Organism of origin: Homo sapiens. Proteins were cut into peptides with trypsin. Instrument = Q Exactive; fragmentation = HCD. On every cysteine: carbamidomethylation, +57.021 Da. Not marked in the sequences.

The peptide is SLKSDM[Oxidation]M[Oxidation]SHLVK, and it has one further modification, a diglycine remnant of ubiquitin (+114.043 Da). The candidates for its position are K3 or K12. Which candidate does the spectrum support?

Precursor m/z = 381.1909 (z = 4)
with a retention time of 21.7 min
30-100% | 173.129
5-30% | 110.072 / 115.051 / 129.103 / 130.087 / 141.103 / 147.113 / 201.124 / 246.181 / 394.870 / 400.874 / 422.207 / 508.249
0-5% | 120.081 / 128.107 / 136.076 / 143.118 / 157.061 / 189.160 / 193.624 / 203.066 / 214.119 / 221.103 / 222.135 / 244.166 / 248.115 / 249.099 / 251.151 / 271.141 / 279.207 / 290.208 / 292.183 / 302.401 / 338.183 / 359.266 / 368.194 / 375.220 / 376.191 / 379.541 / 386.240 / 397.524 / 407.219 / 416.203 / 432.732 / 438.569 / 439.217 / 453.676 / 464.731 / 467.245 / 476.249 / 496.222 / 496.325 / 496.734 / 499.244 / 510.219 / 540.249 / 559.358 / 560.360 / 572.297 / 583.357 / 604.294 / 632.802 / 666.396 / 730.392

K3 carries the modification: SLK[GG]SDM[Oxidation]M[Oxidation]SHLVK. Compatible with y1 at 147.113, y2 at 246.181 and y5 at 583.357: K3. Not compatible: K12.

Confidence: very high
Peak labels:
147.113	y1
246.181	y2
359.266	y3
496.325	y4
583.357	y5
292.183	y5++
730.392	y6
439.217	y7++
496.734	y8++
540.249	y9++
201.124	b2
222.135	b3++
129.103	y1-H2O
130.087	y1-NH3
666.396	y6-CH4SO
407.219	y7-CH4SO++
464.731	y8-CH4SO++
508.249	y9-CH4SO++
173.129	a2
203.066	internal SD
251.151	internal HL
338.183	internal SHL
110.072	immonium H